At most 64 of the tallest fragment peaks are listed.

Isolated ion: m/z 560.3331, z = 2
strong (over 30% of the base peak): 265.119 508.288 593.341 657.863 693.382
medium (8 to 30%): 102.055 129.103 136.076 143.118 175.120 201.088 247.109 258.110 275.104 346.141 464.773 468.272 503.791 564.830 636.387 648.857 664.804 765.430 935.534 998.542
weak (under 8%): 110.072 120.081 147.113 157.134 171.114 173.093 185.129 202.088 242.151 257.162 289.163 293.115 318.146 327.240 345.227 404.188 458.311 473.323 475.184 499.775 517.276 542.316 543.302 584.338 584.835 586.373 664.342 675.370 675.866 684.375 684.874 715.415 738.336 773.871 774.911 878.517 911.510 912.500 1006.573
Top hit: LAGLEYAVKR
Posterior probability: 99%
PTMs: none
Precursor mass error: +6.1 ppm
Cleavages seen: 7 of 9
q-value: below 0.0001
Neutral mass: 1118.652 Da
Fragment assignments:
  175.12 y1+
  473.32 y4+
  636.39 y5+
  765.43 y6+
  878.52 y7+
  935.53 y8+
  468.27 y8++
  1006.57 y9+
  503.79 y9++
  185.13 b2+
  242.15 b3+
  157.13 a2+
  102.06 imm. E
  136.08 imm. Y
Looks chimeric with: EYAEGISGREQLAVR/3 at m/z 559.96, with b2+ 293.12, y3+ 345.23, y4+ 458.31, y5+ 586.37, y6+ 715.42

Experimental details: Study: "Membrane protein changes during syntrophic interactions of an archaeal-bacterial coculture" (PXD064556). Organisms in this study: Nitratidesulfovibrio vulgaris str. Hildenborough and Methanococcus maripaludis S2. Sample details: material: whole cells; medium: CCMA medium, anaerobic, 37 °C; time: stationary phase. Enzymatic digestion was performed using trypsin. Acquired on Orbitrap Exploris 480 with HCD.